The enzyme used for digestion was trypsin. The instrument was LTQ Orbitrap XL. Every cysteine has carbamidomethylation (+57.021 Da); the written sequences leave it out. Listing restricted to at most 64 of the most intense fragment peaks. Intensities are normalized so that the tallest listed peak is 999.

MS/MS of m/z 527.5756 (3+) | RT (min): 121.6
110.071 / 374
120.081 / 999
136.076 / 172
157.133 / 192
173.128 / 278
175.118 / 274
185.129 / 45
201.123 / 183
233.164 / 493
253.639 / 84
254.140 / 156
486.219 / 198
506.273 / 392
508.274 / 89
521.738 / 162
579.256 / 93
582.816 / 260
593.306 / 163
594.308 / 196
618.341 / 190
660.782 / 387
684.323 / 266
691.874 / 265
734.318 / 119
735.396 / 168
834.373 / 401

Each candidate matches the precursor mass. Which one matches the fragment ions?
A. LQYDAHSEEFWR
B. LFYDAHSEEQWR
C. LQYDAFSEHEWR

B, which is LFYDAHSEEQWR.

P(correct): 0.99
Peak annotations: imm F = 120.081; a_2 = 233.164; b_7 = 834.373; y_10^2 = 660.782; imm H = 110.071; y_1 = 175.118; y_7^2 = 486.219; imm Y = 136.076; y_8^2 = 521.738; y_11^2 = 734.318; y_9^2 = 579.256